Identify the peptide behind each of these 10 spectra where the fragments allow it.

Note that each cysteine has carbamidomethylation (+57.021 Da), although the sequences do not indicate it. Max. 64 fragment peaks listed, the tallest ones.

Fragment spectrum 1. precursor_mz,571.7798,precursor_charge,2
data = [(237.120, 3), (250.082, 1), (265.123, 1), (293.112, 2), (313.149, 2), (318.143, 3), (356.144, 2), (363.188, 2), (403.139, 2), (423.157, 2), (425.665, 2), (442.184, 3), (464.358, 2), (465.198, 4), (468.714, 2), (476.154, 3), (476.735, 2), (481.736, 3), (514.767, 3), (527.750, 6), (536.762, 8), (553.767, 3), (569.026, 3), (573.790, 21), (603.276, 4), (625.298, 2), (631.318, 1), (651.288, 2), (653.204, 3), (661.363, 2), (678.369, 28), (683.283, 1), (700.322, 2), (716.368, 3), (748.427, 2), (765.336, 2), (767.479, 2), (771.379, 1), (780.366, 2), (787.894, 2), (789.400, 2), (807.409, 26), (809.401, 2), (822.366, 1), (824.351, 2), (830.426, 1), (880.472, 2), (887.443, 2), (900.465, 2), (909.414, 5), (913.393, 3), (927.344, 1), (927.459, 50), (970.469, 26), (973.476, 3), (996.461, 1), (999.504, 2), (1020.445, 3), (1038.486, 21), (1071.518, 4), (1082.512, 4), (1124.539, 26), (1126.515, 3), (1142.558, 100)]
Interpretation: ATYETK(+86.04)ESK
Probability correct: 0.90
Molecular formula: C49H79N11O20 | Monoisotopic mass: 1141.5503 Da | Bond coverage: 7 of 8 | Residues whose order the peaks leave open: T5-K6
Assignments: 318.143 = b3-H2O | 363.188 = y3 | 465.198 = b4 | 476.735 = y7-H2O^2 | 527.750 = y8-NH3^2 | 678.369 = y5 | 780.366 = b6 | 789.400 = y6-H2O | 807.409 = y6 | 909.414 = b7 | 970.469 = y7 | 996.461 = b8 | 1071.518 = y8 | 1142.558 = prec

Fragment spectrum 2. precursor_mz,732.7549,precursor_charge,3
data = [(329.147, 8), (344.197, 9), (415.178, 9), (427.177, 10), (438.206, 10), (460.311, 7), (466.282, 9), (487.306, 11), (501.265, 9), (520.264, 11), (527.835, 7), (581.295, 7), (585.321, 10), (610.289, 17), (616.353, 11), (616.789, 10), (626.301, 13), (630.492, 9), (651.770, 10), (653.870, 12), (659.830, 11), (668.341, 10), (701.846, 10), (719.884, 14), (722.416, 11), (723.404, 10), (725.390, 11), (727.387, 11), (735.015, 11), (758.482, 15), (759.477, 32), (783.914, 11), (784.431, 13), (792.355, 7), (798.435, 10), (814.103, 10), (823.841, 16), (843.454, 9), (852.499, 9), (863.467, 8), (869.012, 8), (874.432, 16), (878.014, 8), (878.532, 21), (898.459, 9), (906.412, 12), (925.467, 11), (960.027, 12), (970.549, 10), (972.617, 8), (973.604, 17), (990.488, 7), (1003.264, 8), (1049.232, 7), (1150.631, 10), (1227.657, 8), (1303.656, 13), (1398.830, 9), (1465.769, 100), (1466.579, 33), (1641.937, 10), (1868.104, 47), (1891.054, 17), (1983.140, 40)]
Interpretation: NVDILKDPETVK(+86.04)QLGSILK
Probability correct: 0.90
Molecular formula: C98H170N24O32 | Monoisotopic mass: 2195.2413 Da | Bond coverage: 9 of 18 | Residues whose order the peaks leave open: N1-V2, K6-D7, P8-V11, L14-G15, S16-K19
Assignments: 329.147 = b3 | 460.311 = y4 | 527.835 = y9-NH3^2 | 719.884 = b12^2 | 758.482 = y7 | 783.914 = b13^2 | 798.435 = b7 | 869.012 = y15-H2O^2 | 878.014 = y15^2 | 960.027 = b17-H2O^2 | 972.617 = y8 | 1398.830 = y12 | 1641.937 = y14 | 1868.104 = y16 | 1983.140 = y17

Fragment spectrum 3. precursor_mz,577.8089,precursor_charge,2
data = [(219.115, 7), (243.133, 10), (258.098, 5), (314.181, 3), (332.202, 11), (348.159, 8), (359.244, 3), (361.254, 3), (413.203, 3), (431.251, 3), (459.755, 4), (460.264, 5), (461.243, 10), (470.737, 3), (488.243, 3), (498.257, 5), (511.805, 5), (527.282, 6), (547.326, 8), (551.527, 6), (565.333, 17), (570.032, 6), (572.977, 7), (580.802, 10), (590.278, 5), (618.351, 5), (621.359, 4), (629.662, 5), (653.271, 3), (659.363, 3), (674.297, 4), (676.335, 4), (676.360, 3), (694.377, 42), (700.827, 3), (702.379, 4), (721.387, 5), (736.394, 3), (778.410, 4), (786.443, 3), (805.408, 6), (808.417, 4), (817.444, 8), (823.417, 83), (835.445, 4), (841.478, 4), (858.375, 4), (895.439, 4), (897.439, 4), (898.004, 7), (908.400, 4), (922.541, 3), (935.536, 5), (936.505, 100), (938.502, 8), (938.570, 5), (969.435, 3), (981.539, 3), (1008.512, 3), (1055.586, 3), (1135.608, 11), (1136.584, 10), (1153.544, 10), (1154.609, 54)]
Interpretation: AFLEEGFK(+86.04)K
Probability correct: 0.85
Close rivals: something unlisted [0.15]
Molecular formula: C55H83N11O16 | Monoisotopic mass: 1153.6019 Da | Bond coverage: 5 of 8 | Residues whose order the peaks leave open: A1-F2, G6-K8
Assignments: 219.115 = b2 | 243.133 = internal LE | 314.181 = b3-H2O | 332.202 = b3 | 459.755 = y7-H2O^2 | 461.243 = b4 | 547.326 = y4-H2O | 565.333 = y4 | 590.278 = b5 | 676.360 = y5-H2O | 694.377 = y5 | 805.408 = y6-H2O | 823.417 = y6 | 936.505 = y7 | 1008.512 = b8 | 1154.609 = prec

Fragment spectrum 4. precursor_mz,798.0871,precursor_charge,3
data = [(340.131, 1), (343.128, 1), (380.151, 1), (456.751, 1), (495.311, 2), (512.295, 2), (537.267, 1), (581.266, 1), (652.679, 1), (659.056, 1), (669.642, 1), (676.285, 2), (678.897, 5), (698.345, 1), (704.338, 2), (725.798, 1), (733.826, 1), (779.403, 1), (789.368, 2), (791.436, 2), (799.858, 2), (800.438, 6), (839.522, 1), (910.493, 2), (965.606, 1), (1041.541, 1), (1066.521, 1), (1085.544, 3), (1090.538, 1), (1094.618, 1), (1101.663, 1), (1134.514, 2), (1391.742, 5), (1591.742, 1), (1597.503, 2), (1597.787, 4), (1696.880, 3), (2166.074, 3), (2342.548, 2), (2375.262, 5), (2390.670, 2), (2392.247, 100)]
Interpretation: LLSQHDISFQEALK(+86.04)SDPLHK
Probability correct: 0.20
Close rivals: LLSQHDISFQEALKSDPLHK(+86.04) [0.15]; something unlisted [0.65]
Assignments for the leading candidate: 512.295 = y8^2 | 910.493 = y7 | 1041.541 = b9 | 1094.618 = y9 | 1696.880 = b14 | 2166.074 = y18 | 2392.247 = prec

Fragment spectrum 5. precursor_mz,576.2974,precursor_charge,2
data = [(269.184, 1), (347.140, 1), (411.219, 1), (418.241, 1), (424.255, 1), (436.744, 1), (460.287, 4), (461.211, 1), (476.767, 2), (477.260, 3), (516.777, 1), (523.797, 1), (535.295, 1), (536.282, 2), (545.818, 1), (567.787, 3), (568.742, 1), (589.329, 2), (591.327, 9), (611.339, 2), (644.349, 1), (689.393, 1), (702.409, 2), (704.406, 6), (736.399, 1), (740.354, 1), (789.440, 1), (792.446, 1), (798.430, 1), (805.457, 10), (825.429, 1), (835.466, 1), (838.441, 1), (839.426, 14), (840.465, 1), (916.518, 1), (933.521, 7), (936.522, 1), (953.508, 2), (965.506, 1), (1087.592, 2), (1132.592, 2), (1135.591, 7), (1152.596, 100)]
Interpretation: M(+15.99)AQTIMK(+86.04)AR
Probability correct: 0.90
Molecular formula: C47H86N14O15S2 | Monoisotopic mass: 1150.5839 Da | Bond coverage: 5 of 8 | Residues whose order the peaks leave open: M1-A2, K7-R9
Assignments: 347.140 = b3 | 460.287 = y3 | 567.787 = prec-NH3^2 | 591.327 = y4 | 704.406 = y5 | 805.457 = y6 | 933.521 = y7

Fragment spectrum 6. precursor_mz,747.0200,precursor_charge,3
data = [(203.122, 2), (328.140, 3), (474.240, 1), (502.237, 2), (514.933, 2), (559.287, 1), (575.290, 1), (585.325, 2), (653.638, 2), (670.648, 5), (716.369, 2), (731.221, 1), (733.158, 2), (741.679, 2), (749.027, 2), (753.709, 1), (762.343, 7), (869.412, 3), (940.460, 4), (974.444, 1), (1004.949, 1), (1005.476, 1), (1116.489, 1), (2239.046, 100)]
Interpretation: MVEAAK(+86.04)GAAAHPDSEEQQQR
Probability correct: 0.40
Close rivals: something unlisted [0.60]
Assignments: 203.122 = a2 | 474.240 = a5 | 502.237 = b5 | 559.287 = y4 | 716.369 = b6 | 762.343 = y14^2 | 869.412 = y15^2 | 940.460 = y17^2 | 1116.489 = y9 | 2239.046 = prec

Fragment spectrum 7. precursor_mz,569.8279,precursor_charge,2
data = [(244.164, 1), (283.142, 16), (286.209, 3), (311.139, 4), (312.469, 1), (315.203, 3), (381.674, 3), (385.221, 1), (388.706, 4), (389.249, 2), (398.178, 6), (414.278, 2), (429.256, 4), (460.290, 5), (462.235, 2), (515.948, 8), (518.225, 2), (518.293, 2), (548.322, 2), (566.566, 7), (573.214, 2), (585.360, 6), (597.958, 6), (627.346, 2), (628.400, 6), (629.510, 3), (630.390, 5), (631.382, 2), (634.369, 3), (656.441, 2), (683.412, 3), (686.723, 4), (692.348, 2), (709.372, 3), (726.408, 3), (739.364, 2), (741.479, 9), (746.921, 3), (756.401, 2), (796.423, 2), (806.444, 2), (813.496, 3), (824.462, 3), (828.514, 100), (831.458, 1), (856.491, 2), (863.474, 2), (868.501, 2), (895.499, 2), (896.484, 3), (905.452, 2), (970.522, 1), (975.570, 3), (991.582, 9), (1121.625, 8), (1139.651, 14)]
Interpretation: FYSLK(+86.04)VAPK
Probability correct: 0.90
Molecular formula: C56H87N11O14 | Monoisotopic mass: 1137.6434 Da | Bond coverage: 7 of 8 | Residues whose order the peaks leave open: P8-K9
Assignments: 244.164 = y2 | 283.142 = a2 | 311.139 = b2 | 315.203 = y3 | 398.178 = b3 | 414.278 = y4 | 628.400 = y5 | 741.479 = y6 | 806.444 = b6-H2O | 824.462 = b6 | 828.514 = y7 | 895.499 = b7 | 991.582 = y8

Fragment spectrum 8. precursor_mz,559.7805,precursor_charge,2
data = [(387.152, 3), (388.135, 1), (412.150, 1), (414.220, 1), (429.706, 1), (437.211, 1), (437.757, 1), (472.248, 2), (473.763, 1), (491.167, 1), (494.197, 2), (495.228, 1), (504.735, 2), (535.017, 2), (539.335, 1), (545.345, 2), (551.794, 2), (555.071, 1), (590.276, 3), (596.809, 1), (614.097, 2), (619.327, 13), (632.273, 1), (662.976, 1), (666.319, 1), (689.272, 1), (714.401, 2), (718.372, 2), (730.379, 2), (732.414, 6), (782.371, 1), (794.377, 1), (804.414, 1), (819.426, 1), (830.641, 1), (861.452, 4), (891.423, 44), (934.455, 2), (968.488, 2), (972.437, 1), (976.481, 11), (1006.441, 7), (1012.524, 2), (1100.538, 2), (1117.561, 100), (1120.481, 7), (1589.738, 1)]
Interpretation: AADEIEK(+86.04)EK
Probability correct: 0.70
Close rivals: AADEIEKEK(+86.04) [0.20]
Assignments for the leading candidate: 387.152 = b4 | 619.327 = y4 | 714.401 = y5-H2O | 732.414 = y5 | 861.452 = y6 | 972.437 = b8 | 976.481 = y7

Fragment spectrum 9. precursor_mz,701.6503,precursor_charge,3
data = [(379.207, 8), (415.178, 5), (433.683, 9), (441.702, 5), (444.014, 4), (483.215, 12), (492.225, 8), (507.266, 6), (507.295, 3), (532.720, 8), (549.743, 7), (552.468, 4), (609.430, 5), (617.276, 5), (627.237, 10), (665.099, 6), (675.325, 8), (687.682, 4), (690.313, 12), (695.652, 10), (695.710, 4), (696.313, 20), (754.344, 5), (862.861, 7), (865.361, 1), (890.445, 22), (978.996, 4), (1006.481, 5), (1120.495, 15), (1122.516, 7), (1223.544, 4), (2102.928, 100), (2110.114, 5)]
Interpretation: QLHQSCQTDDGEDDLK(+86.04)K
Probability correct: 0.35
Close rivals: something unlisted [0.65]
Assignments: 379.207 = b3 | 441.702 = b7^2 | 483.215 = b8-H2O^2 | 492.225 = b8^2 | 507.266 = b4 | 549.743 = b9^2 | 627.237 = b11-NH3^2 | 695.652 = prec-H2O^3 | 754.344 = b6 | 862.861 = y14^2 | 865.361 = b7-NH3 | 890.445 = y7 | 1120.495 = y9 | 2102.928 = prec

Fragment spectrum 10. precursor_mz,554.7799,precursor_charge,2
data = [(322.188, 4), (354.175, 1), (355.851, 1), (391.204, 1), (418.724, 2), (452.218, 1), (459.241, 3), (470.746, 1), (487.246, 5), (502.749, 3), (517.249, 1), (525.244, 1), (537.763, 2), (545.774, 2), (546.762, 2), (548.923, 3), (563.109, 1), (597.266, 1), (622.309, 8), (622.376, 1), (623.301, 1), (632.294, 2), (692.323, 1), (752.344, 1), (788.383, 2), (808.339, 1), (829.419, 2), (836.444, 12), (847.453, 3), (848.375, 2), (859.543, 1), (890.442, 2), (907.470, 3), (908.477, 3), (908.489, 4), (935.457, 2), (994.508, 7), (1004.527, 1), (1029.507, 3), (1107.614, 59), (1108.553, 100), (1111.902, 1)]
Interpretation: NSAK(+86.04)YHFR
Probability correct: 0.90
Molecular formula: C50H73N15O14 | Monoisotopic mass: 1107.5461 Da | Bond coverage: 6 of 7 | Residues whose order the peaks leave open: F7-R8
Assignments: 322.188 = y2 | 418.724 = y5^2 | 459.241 = y3 | 487.246 = b4 | 545.774 = prec-H2O^2 | 622.309 = y4 | 632.294 = b5-H2O | 836.444 = y5 | 890.442 = y6-NH3 | 907.470 = y6 | 908.477 = y6+i | 994.508 = y7 | 1108.553 = prec

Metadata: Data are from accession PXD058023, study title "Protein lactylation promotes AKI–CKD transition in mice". The sample material stems from Mus musculus. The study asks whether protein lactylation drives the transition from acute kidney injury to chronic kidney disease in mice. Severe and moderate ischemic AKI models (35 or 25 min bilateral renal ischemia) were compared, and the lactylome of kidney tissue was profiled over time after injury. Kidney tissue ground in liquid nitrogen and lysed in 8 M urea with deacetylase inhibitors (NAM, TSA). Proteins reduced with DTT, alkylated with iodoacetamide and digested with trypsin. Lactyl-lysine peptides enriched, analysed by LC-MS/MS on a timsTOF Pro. Proteolysis: trypsin. Note that the instrument was timsTOF Pro. The peak lists were processed by MaxQuant, which moves fragments of known charge to their 1+ m/z.